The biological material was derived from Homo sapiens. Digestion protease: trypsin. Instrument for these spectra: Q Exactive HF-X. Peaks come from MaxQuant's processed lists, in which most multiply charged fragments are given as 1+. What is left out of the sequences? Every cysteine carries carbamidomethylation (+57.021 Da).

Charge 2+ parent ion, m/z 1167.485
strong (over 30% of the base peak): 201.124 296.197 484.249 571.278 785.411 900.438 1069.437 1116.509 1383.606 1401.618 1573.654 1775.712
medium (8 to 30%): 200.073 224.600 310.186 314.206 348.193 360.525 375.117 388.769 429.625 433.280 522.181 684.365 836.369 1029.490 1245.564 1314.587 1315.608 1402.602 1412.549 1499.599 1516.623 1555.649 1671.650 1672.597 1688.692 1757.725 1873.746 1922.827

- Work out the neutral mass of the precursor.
  The calculation (m/z − 1.00728) × 2 returns 2332.955 Da.

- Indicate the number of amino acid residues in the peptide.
  A total of 21 residues.

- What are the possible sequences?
  LSLFSDGDSS[+79.9663]ESEDTLSSSER[+6.0201], probability 95%

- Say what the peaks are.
  b2+	201.12
b3-H2O+	296.20
y2+	310.19
b3+	314.21
internal-SLF	348.19
internal-SDGD	375.12
y4+	484.25
y5+	571.28
y6+	684.37
y7+	785.41
y8+	900.44
y9+	1029.49
y10+	1116.51
y11+	1245.56
y12-H3PO4+	1314.59
y13-H3PO4+	1401.62
y12+	1412.55
y13+	1499.60
y14-H3PO4+	1516.62
y15-H3PO4+	1573.65
y15+	1671.65
y16-H3PO4+	1688.69
y17-H3PO4+	1775.71

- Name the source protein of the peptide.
  Serine/threonine-protein kinase VRK3 (VRK3, Q8IV63), residues 74 to 94.

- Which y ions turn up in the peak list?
  y2, y4, y5, y6, y7, y8, y9, y10, y11, y12, y13 and y15.

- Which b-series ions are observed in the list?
  b2 and b3.

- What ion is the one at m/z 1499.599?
  That peak, m/z 1499.599, is y13+: the last 13 residues (SSESEDTLSSSER), charge 1+.